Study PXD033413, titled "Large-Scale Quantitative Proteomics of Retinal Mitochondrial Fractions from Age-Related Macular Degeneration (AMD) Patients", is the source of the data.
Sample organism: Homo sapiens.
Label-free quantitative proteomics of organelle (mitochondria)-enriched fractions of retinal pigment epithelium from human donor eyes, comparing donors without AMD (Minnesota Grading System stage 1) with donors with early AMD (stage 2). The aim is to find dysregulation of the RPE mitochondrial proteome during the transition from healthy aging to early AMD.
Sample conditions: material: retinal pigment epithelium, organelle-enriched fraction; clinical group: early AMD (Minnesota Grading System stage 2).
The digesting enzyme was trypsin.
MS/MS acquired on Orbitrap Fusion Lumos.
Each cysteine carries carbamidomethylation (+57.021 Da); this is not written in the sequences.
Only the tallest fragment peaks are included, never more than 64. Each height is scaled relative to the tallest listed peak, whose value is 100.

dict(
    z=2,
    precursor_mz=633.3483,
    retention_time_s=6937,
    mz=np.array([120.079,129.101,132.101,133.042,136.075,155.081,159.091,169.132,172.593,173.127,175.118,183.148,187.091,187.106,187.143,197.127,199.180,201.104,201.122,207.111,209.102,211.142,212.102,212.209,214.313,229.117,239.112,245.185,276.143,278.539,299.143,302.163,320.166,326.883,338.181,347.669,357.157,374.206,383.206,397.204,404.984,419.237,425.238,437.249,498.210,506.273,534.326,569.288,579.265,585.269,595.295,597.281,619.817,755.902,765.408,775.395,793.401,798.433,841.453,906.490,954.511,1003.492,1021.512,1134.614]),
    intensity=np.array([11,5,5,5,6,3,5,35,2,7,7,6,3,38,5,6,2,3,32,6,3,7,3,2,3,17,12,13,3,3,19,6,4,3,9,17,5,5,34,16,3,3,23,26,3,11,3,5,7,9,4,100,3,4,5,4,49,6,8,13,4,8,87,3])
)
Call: HTVVCPVIDII (0.99)
PTMs: only the fixed ones | Molecular formula: C57H96N14O16S | Share of listed intensity explained: 69% | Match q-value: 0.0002 | Measured neutral mass: 1264.682 Da | Cleavage: one end was not made by the enzyme | Stretches of unproven order: H1-T2
Fragment assignments:
| m/z | ion |
|---|---|
| 132.101 | y(1) |
| 133.042 | imm(C(cam)) |
| 169.132 | internal-PV-CO |
| 173.127 | internal-TV-CO |
| 197.127 | internal-PV |
| 201.122 | internal-TV |
| 229.117 | internal-ID |
| 239.112 | b(2) |
| 245.185 | y(2) |
| 299.143 | b(5)++ |
| 338.181 | b(3) |
| 347.669 | b(6)++ |
| 357.157 | internal-VCP |
| 397.204 | b(7)++ |
| 419.237 | b(4)-H2O |
| 425.238 | internal-PVID |
| 437.249 | b(4) |
| 569.288 | a(5) |
| 579.265 | b(5)-H2O |
| 597.281 | b(5) |
| 765.408 | a(7) |
| 775.395 | b(7)-H2O |
| 793.401 | b(7) |
| 906.490 | b(8) |
| 1003.492 | b(9)-H2O |
| 1021.512 | b(9) |